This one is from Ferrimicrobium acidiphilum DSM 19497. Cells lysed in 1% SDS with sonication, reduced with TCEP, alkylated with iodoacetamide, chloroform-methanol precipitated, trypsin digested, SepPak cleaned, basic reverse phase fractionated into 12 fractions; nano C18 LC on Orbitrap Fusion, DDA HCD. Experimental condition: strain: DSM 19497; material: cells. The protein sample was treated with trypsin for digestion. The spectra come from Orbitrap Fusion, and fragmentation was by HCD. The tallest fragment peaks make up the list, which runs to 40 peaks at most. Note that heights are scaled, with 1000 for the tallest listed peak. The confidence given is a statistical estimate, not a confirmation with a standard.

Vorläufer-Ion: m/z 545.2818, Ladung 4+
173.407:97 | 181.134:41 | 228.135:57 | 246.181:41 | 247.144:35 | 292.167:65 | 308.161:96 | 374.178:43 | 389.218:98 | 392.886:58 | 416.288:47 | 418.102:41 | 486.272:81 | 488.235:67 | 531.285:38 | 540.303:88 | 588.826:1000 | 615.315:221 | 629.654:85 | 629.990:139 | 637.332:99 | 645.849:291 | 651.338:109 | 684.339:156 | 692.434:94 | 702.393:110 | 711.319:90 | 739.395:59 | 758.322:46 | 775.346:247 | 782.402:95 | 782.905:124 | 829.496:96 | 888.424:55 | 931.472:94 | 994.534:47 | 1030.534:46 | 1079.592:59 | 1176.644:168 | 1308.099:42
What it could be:
#1 KYPPEC[Carbamidomethyl]LNPSYHYLAVVK (99%)
PTMs: carbamidomethylation on C6 | Precursor mass error: +0.1 ppm | Explained intensity: 80% | Source protein: Peptidyl-prolyl cis-trans isomerase (cypB, A0A0D8FTG1) | Location: 95-112 | Species: Ferrimicrobium acidiphilum | Order not shown by the fragments: K1-Y2, S10-Y11, Y13-L14, A15-V16, V17-K18
Labelled peaks: y2 = 246.181, y4 = 416.288, y6 = 692.434, y7 = 829.496, y9 = 1079.592, y9++ = 540.303, y10 = 1176.644, y10++ = 588.826, y10+++ = 392.886, y11++ = 645.849, y12++ = 702.393, y13++ = 782.402, y16+++ = 629.654, b2 = 292.167, b3 = 389.218, b4 = 486.272, b5 = 615.315, b5++ = 308.161, b6 = 775.346, b7 = 888.424, y11-NH3++ = 637.332, b6-NH3 = 758.322, int. LN = 228.135, int. PPEC[Carbamidomethyl]LN = 711.319, y16+++ isotope = 629.990, y13++ isotope = 782.905